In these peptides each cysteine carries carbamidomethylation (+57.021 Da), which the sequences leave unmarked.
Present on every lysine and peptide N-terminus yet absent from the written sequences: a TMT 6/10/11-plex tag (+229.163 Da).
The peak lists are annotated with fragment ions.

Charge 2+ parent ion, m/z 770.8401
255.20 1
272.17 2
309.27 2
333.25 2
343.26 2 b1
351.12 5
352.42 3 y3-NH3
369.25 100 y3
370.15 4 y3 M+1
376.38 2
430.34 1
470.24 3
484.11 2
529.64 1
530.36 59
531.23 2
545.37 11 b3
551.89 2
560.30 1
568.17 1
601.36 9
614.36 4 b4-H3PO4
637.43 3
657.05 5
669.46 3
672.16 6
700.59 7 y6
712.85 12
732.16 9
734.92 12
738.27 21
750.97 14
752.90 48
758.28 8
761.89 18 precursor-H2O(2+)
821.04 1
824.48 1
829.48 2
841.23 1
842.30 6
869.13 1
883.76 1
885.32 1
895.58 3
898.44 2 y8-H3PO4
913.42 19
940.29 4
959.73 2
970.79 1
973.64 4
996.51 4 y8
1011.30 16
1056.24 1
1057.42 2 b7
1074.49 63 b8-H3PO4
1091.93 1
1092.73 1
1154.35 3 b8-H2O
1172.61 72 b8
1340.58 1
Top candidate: ISDS[Phospho]ESEDPPR
Reliability: probable, 95%
Molecular formula: C57[13C]4H99N15[15N]O28P | Cleavages seen: 5 of 10 | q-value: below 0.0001 | Source protein: Protein IWS1 homolog (IWS1, Q96ST2) | Taxon: Homo sapiens | Order not fixed by the main ion series: S2-D3, S4-E5, S6-E7, P9-R11

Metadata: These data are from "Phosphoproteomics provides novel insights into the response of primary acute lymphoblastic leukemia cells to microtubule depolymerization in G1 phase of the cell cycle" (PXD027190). Source species: Homo sapiens. Recorded for this sample: strain: ALL-5 primary acute lymphoblastic leukemia cells; material: cells (G1 phase, elutriated); health: acute lymphoblastic leukemia; medium: Iscove's Modified Dulbecco's Medium with supplements; extract: phosphopeptide enriched (TiO2 and Fe-NTA). The proteins underwent trypsin digestion. MS used: Orbitrap Fusion Lumos. Fragment m/z values are accurate only to about 0.5.